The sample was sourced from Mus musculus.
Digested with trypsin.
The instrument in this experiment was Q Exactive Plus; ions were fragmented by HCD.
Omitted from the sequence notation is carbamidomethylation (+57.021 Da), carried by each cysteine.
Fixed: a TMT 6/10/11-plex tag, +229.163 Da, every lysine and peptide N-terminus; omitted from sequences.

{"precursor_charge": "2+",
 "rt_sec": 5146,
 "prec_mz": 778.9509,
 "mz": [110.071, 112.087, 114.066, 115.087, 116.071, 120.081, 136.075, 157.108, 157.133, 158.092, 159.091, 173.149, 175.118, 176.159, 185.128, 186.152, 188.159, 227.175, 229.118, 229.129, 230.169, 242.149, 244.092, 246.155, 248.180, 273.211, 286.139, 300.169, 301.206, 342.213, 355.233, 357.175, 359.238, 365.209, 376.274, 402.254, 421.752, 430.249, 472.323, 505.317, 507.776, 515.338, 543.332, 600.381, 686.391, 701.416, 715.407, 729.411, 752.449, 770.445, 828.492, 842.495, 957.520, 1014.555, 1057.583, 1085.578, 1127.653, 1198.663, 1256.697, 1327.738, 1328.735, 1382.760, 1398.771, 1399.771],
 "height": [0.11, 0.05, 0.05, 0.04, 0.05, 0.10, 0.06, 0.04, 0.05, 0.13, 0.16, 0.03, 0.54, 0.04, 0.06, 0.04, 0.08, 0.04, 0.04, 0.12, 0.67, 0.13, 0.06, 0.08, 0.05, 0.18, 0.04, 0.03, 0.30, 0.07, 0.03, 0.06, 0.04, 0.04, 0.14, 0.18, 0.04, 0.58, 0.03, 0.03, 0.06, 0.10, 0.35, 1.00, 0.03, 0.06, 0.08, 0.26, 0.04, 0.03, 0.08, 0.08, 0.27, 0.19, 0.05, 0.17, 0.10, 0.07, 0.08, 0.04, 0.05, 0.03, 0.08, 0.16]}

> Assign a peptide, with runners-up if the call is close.
AELWLDGALLAR
Estimated confidence: 0.99
Alternative assignments: none

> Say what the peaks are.
112.09 [imm R-NH3], 157.11 [y1-H2O], 157.13 [internal-AL-CO], 158.09 [y1-NH3], 159.09 [imm W], 175.12 [y1], 185.13 [internal-AL], 227.18 [internal-LL], 229.12 [internal-LD], 229.13 [y2-NH3], 230.17 [cleaved tag], 242.15 [internal-GAL], 244.09 [internal-DGA], 246.16 [y2], 273.21 [a1], 286.14 [internal-LDG], 300.17 [internal-LW], 301.21 [b1], 342.21 [y3-NH3], 355.23 [internal-GALL], 357.18 [internal-LDGA], 359.24 [y3], 402.25 [a2], 430.25 [b2], 472.32 [y4], 515.34 [a3], 543.33 [b3], 600.38 [y6], 701.42 [a4], 715.41 [y7], 729.41 [b4], 828.49 [y8], 842.50 [b5], 957.52 [b6], 1057.58 [a8], 1085.58 [b8], 1127.65 [y10], 1198.66 [b9], 1256.70 [y11]

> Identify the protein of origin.
RAS protein activator like-3 (Rasal3, Q8C2K5), residues 354 to 365.